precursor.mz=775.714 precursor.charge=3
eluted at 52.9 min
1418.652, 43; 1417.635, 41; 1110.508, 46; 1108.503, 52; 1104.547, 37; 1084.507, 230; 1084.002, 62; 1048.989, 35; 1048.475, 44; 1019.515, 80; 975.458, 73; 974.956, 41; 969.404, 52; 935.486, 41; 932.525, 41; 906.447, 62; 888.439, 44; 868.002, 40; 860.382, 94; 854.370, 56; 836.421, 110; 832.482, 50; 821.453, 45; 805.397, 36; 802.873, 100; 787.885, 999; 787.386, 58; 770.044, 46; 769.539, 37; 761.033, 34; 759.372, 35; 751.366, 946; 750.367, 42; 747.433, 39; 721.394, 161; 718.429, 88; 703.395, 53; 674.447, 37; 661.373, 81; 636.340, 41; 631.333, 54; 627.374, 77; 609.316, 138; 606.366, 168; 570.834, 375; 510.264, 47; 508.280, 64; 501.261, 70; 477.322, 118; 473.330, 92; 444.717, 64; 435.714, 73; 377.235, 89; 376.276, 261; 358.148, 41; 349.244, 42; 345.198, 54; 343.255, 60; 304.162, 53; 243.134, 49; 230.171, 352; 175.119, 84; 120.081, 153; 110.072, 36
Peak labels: no ion series assigned
Sequences that fit: unassigned
Neutral mass: 2324.120 Da

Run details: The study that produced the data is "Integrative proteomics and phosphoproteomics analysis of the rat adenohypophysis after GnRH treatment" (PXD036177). The sample under study is from Rattus norvegicus. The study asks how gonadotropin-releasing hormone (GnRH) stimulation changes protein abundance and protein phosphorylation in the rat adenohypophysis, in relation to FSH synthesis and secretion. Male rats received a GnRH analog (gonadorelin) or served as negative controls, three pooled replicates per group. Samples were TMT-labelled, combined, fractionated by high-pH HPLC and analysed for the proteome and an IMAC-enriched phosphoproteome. Experimental condition: material: adenohypophysis; multiplexed conditions: negative control and GnRH (gonadorelin) treated. Proteins were digested with trypsin. Instrument: Q Exactive HF (fragmentation by HCD).